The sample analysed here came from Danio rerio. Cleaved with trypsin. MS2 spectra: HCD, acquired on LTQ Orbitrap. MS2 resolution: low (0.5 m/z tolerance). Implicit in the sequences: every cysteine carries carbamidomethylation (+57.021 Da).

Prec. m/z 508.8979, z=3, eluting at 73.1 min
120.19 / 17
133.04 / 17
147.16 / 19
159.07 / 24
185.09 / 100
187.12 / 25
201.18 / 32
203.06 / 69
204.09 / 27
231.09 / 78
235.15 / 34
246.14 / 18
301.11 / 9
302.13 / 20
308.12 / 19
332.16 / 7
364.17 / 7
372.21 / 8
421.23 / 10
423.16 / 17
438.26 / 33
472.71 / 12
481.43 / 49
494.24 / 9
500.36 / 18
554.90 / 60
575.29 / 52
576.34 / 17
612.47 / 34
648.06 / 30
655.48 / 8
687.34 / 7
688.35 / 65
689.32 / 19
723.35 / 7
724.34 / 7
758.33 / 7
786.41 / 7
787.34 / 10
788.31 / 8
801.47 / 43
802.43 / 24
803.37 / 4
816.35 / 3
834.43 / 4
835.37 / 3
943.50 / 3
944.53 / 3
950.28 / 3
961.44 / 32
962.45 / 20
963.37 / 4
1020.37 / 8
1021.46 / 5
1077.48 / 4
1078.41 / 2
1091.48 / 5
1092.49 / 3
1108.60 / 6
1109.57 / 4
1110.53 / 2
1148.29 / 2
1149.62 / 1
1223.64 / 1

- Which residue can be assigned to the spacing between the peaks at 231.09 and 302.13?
  The peaks are 71.04 apart, matching alanine (A) with residue mass 71.04.

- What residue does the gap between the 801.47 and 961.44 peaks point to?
  With a residue mass of 160.03, cysteine (C) with carbamidomethylation matches the gap of 159.97.

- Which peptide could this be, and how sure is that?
  DDADFCIIHYAGK - 99%

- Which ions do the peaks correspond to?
  231.09 b2, 203.06 a2, 688.35 y6, 554.90 y9++, 575.29 y5, 481.43 y8++, 801.47 y7, 612.47 y10++, 438.26 y4, 961.44 y8, 648.06 y11++, 204.09 y2, 187.12 y2-NH3, 802.43 y7 isotope, 962.45 y8 isotope, 302.13 b3, 689.32 y6 isotope, 147.16 y1, 576.34 y5 isotope, 120.19 Imm-F, 472.71 y8-NH3++ or y8-H2O++, 421.23 y4-NH3, 1108.60 y9, 1091.48 y9-NH3, 1109.57 y9 isotope, 944.53 y8-NH3, 950.28 b8, 1092.49 y9-NH3 isotope, 1223.64 y10

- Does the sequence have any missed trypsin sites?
  Zero.